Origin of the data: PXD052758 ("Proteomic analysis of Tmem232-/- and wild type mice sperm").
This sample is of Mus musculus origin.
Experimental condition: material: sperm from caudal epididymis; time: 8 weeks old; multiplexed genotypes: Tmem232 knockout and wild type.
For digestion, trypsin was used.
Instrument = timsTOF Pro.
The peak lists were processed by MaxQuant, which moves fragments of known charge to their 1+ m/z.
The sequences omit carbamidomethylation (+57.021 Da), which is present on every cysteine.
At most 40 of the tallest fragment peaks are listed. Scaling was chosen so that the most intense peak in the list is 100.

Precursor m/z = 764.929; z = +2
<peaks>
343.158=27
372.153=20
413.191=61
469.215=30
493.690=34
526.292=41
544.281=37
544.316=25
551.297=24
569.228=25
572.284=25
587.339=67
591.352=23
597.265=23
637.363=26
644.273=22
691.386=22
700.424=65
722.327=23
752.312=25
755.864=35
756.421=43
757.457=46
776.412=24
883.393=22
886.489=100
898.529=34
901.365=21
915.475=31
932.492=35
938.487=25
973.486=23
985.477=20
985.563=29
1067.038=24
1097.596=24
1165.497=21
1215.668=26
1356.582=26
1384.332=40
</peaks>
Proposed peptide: LSLTEVEGLADLIR
Chance of being right: 90%
Other candidates: none
Intensity explained: 34% | Bond coverage: 6 of 13 | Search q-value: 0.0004 | Source protein: 5-taurinomethyluridine-[tRNA] synthase subunit GTPB3, mitochondrial (Gtpbp3, Q923K4) | Position in protein: 153-166 | Protein's organism: Mus musculus | Measured neutral mass: 1527.843 Da | Residues the ladder does not order: L1-L3, T4-E5, A10-R14
Annotation: {"526.292": "b5-H2O", "587.339": "y5", "700.424": "y6", "756.421": "precursor-NH3^2+", "757.457": "y7", "886.489": "y8", "985.563": "y9", "1097.596": "y10-NH3", "1215.668": "y11"}